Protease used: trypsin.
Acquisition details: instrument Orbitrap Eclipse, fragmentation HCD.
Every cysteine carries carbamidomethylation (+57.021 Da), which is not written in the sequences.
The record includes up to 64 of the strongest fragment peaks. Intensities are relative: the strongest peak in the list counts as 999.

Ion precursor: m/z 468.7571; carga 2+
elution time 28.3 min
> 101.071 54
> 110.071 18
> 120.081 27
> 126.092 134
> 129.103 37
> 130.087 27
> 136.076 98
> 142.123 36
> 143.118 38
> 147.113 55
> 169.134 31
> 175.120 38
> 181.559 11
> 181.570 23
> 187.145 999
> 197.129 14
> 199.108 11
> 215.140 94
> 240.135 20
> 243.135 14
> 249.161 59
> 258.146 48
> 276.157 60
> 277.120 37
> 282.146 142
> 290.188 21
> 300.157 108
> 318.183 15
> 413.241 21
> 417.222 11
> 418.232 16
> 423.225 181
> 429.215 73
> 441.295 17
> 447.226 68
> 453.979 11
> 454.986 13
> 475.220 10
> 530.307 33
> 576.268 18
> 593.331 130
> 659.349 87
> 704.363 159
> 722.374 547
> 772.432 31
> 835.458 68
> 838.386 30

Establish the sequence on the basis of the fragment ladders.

The precursor ion at m/z 468.7571 carries charge 2+, so its neutral mass is 935.500 Da.

y ladder (C-terminus first), start = water + proton (19.018):
y1 147.113: +128.095 = K
y2 276.157: +129.044 = E
y3 423.225: +147.068 = F
y ion 593.331: +170.106 = a gap (could be A + V, or G + L/I, in either order)
y ion 722.374: +129.043 = E
y ion 835.458: +113.084 = L/I
Delta mass, final y ion to intact peptide (MH+): 101.05 = T

Reading, N- to C-terminus: TLE<gap 170.106>FEK (unresolved stretches are given as masses). Mass does not tell L from I, so L stands for either.

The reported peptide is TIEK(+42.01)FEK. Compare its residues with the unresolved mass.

K(+42.01) weighs 170.106, for the gap of 170.106.
Calculated mass 935.496 Da; observed 935.500 Da.

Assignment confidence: 0.99
Annotated peaks: 120.081 F immonium; 126.092 K(ac)-NH3 immonium; 129.103 y(1)-H2O; 130.087 y(1)-NH3; 143.118 K(ac) immonium; 147.113 y(1); 187.145 a(2); 197.129 b(2)-H2O; 215.140 b(2); 243.135 IE internal; 258.146 y(2)-H2O; 276.157 y(2); 277.120 FE internal; 282.146 EK(+42.01)-H2O internal; 290.188 K(+42.01)F-CO internal; 300.157 EK(+42.01) internal; 318.183 K(+42.01)F internal; 413.241 IEK(+42.01) internal; 418.232 y(6)^2; 423.225 y(3); 429.215 EK(+42.01)F-H2O internal; 447.226 EK(+42.01)F internal; 576.268 EK(+42.01)FE internal; 593.331 y(4); 704.363 y(5)-H2O; 722.374 y(5); 835.458 y(6)
Likely also present: YLELQNR, charge 2, m/z 468.25; its peaks: 175.120 y(1); 417.222 y(3); 530.307 y(4); 659.349 y(5); 772.432 y(6)